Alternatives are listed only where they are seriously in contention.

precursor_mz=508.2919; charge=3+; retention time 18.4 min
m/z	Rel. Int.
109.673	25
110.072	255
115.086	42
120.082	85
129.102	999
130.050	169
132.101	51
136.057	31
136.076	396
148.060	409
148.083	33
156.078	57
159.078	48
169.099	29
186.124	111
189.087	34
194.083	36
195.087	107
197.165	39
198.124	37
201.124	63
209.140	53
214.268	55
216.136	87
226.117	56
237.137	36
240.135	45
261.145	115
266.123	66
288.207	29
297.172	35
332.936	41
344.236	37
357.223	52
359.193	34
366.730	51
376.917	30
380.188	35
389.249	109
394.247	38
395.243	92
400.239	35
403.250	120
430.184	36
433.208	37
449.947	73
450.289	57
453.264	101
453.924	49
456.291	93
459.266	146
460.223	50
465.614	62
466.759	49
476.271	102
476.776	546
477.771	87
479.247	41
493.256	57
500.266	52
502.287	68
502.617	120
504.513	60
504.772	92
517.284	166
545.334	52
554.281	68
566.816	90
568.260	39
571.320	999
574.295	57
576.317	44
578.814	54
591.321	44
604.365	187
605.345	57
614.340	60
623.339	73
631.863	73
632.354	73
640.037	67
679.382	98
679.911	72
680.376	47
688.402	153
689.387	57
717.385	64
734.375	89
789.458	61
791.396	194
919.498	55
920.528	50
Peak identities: 148.060 (y1 +E); 261.145 (y2 +L); 476.271 (y4 +SK); 604.365 (y5 +K); 366.730 (y6²⁺ +K); 395.243 (y7²⁺ +G); 476.776 (y8²⁺ +Y); 357.223 (b3 +RLS); 456.291 (b4 +V); 571.320 (b5 +D); 734.375 (b6 +Y); 791.396 (b7 +G); 919.498 (b8 +K); 631.863 (b11²⁺ +KSK); 688.402 (b12²⁺ +L); 130.050 (y1-H2O); 502.287 (parent-H2O³⁺); 502.617 (parent-NH3³⁺); 186.124 (int. GK); 198.124 (int. KS-H2O); 201.124 (int. LS); 216.136 (int. KS); 136.076 (imm. Y)
Best match: RLSVDYGKKSKLE
Certainty: 0.99
Competing matches: none found
PTMs: none
Molecular formula: C67H115N19O21
Calculated monoisotopic mass: 1521.8515 Da
Mass error: +1.6 ppm
Matched intensity: 45%
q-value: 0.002
Measured neutral mass: 1521.854 Da
Residues the ladder does not order: R1-S3, S10-K11

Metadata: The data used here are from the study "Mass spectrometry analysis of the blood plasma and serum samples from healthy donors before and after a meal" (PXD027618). The analysed material came from Homo sapiens. No protease digestion was performed before the peptides were measured. Instrument | Q Exactive HF.